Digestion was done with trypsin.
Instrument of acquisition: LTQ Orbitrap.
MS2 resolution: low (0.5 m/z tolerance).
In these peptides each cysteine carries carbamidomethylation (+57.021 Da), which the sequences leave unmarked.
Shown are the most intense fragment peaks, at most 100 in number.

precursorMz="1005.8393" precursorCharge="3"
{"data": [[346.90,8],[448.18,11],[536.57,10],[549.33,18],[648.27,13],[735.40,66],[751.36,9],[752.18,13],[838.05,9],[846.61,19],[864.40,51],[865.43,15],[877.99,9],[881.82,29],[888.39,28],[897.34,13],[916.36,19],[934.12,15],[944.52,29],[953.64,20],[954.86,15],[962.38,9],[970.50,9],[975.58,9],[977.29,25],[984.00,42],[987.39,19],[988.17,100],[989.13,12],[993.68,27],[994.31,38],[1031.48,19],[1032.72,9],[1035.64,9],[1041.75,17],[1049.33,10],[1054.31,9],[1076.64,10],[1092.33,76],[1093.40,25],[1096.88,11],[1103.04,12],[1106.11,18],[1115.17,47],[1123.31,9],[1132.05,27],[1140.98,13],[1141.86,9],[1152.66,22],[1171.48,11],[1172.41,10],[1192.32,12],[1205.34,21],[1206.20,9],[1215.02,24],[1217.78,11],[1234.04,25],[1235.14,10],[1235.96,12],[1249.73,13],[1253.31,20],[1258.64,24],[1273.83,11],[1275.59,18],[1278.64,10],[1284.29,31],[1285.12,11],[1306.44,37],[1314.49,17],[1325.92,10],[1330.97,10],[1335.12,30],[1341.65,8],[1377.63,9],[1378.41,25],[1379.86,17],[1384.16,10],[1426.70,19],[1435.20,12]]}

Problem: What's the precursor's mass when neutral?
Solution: 3014.496 Da, the result of (m/z minus 1.00728) times 3.

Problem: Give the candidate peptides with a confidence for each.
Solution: QEELSSIFDGFKEQATIDLESVTTSLK
How sure: 0.99

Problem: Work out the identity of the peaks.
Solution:
346.90: y_3
448.18: y_4
648.27: y_6
735.40: y_7
864.40: y_8
977.29: y_9
1092.33: y_10
1205.34: y_11
1306.44: y_12
1377.63: y_13
881.82: y_16²⁺
984.00: y_18²⁺
1115.17: y_20²⁺
1171.48: y_21²⁺
1215.02: y_22²⁺
1258.64: y_23²⁺
1379.86: y_25²⁺
934.12: b_8
1049.33: b_9
1253.31: b_11
962.38: b_17²⁺
1076.64: b_19²⁺
1140.98: b_20²⁺
1234.04: b_22²⁺
1284.29: b_23²⁺
1335.12: b_24²⁺
1378.41: b_25²⁺
1435.20: b_26²⁺ or y_26-H2O²⁺
865.43: y_8 iso1
1093.40: y_10 iso1
1206.20: y_11 iso1

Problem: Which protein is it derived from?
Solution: YbaK/aminoacyl-tRNA synthetase-associated domain-containing protein (OsJ_08514, B9F3F2), residues 269 to 295; the same sequence is also encoded elsewhere (other genes: 1).

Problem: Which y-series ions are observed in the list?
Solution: y3, y4, y6, y7, y8, y9, y10, y11, y12, y13, y16, y18, y20, y21, y22, y23 and y25.

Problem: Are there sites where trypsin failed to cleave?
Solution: Count: 1. Location: after K12.